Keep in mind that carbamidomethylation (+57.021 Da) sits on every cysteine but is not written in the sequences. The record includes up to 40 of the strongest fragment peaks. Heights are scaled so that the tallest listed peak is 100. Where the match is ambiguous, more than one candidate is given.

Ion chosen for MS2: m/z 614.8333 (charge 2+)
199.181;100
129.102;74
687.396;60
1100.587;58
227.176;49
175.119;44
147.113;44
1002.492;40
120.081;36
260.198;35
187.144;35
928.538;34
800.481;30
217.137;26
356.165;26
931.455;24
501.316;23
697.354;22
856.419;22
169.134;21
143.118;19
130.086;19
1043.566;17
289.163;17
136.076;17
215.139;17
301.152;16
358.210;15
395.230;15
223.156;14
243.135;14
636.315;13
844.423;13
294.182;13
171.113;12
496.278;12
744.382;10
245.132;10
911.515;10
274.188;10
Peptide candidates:
1) ILASFSNTTFK (0.99)
Modifications: none
Elemental formula: C57H89N13O17
Calculated mass: 1227.6499 Da
Explained intensity: 42%
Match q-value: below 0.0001
Organism: Fusobacterium nucleatum
Precursor neutral mass: 1227.652 Da
Residues whose order the peaks leave open: S6-N7
What each peak is:
  147.113 y1
  294.182 y2
  395.230 y3
  496.278 y4
  697.354 y6
  844.423 y7
  931.455 y8
  1002.492 y9
  227.176 b2
  129.102 y1-H2O
  130.086 y1-NH3
  199.181 a2
  120.081 imm. F

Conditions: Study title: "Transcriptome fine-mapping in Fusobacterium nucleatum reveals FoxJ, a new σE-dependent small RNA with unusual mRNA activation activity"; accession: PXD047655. The specimen is from Fusobacterium nucleatum subsp. nucleatum ATCC 23726. Conditions of this sample: strain: ATCC 23726; material: cells; genome: NZ_CP028109.1. The proteins underwent trypsin digestion. Data were collected with HCD fragmentation on Orbitrap Fusion.